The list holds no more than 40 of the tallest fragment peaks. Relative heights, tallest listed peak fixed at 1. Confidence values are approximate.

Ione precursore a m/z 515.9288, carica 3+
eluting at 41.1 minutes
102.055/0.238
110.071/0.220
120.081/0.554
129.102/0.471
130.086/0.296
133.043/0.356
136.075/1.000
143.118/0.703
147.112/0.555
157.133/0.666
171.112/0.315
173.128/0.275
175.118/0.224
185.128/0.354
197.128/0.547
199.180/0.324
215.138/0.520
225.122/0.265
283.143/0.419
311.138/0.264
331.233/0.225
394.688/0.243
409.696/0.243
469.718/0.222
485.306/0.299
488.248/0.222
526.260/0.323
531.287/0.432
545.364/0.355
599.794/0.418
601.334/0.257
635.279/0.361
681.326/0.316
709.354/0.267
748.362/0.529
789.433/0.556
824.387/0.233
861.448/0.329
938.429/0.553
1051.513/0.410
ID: LAYFLNDKENYR
Estimated confidence: secure
Also possible: none
Error: +1.4 ppm | From protein: Anoctamin (LOC116299980, A0A6P8I7M1)
Fragment matches:
102.055/0.238 = imm. E
110.071/0.220 = none
120.081/0.554 = imm. F
129.102/0.471 = none
130.086/0.296 = none
133.043/0.356 = none
136.075/1.000 = imm. Y
143.118/0.703 = none
147.112/0.555 = none
157.133/0.666 = a(2)
171.112/0.315 = none
173.128/0.275 = none
175.118/0.224 = y(1)
185.128/0.354 = b(2)
197.128/0.547 = none
199.180/0.324 = none
215.138/0.520 = none
225.122/0.265 = none
283.143/0.419 = none
311.138/0.264 = none
331.233/0.225 = none
394.688/0.243 = none
409.696/0.243 = none
469.718/0.222 = y(7)++
485.306/0.299 = none
488.248/0.222 = none
526.260/0.323 = y(8)++
531.287/0.432 = none
545.364/0.355 = none
599.794/0.418 = y(9)++
601.334/0.257 = none
635.279/0.361 = none
681.326/0.316 = y(10)++
709.354/0.267 = y(5)
748.362/0.529 = none
789.433/0.556 = none
824.387/0.233 = y(6)
861.448/0.329 = none
938.429/0.553 = y(7)
1051.513/0.410 = y(8)

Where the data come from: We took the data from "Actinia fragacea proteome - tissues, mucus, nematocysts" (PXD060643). Sampled organism(s): Actinia fragacea. Proteome survey of the sea anemone Actinia fragacea, comparing the venomous nematocyst extract with four tissues (acrorhagi, tentacles, mesenteric filaments, column) and mucus secretion. Nematocysts were isolated from pooled tentacles of specimen batches, and tissues and mucus were dissected from three specimens, to catalogue toxins, antimicrobial peptides and other bioactive proteins. Proteins were digested with trypsin. What were the spectra measured on? Q Exactive HF.